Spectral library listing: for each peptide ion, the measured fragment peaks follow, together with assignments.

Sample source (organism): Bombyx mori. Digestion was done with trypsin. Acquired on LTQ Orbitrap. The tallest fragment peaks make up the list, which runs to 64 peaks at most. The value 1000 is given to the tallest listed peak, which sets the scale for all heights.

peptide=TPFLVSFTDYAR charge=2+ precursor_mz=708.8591
(199.142, 28), (200.905, 1000), (201.234, 32), (206.341, 46), (209.081, 34)
(227.915, 198), (243.728, 35), (249.737, 32), (261.150, 26), (269.939, 23)
(272.960, 29), (285.147, 132), (285.565, 40), (311.158, 68), (330.278, 32)
(331.321, 74), (341.092, 139), (345.620, 86), (346.174, 45) b3, (356.116, 103)
(365.952, 101), (407.743, 128), (409.217, 33) y3, (445.111, 122), (457.133, 70)
(459.258, 66) b4, (464.264, 176), (470.428, 110), (491.296, 32), (506.943, 26)
(516.060, 35), (536.646, 24), (540.316, 30) b5-18, (558.326, 76) b5, (578.272, 36)
(587.159, 95), (605.843, 28), (607.357, 42), (625.290, 86) y5, (633.095, 80)
(658.836, 36), (668.540, 119), (674.033, 82), (677.414, 67), (695.426, 56)
(772.357, 68) y6, (781.719, 62), (803.608, 125), (859.390, 403) y7, (917.440, 24)
(958.476, 258), (959.458, 111), (1039.356, 22), (1062.494, 27), (1071.550, 70) y9
(1079.714, 54), (1080.739, 37), (1091.822, 31), (1139.497, 27), (1140.629, 27)
(1244.620, 211), (1321.100, 33), (1344.374, 25), (1424.447, 91)
Match confidence: very strong

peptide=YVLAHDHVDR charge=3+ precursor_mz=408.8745
(116.271, 361), (119.185, 15), (119.575, 13), (126.603, 172), (136.075, 49) imm. Y
(138.129, 15), (139.986, 19), (151.850, 15), (158.257, 37), (167.206, 34)
(169.383, 24), (182.323, 28), (197.196, 12), (201.034, 336), (206.341, 12)
(209.116, 13), (227.888, 79), (235.143, 283) a2, (236.235, 15), (263.137, 41) b2
(284.776, 21), (311.131, 23), (312.657, 80), (321.498, 13) y8^3, (331.408, 33)
(341.091, 29), (341.354, 14), (345.680, 31), (356.078, 33), (362.191, 115)
(366.025, 21), (389.680, 53) y6^2, (392.205, 17), (392.562, 21), (395.181, 13)
(397.184, 13), (425.199, 99) y7^2, (444.213, 29), (457.215, 27), (464.284, 49)
(464.601, 26), (470.507, 39), (472.736, 66) y8-18^2, (481.741, 1000) y8^2, (502.248, 19)
(506.429, 18), (516.153, 18), (526.271, 17) y4, (531.276, 73) y9^2, (536.282, 13)
(587.303, 37), (607.272, 13), (633.024, 27), (668.503, 31), (674.158, 32)
(677.531, 19), (694.080, 12), (699.347, 53) b6, (781.862, 25), (804.131, 42)
(917.603, 16), (1079.609, 22), (1080.555, 15), (1092.023, 15)
Match confidence: very strong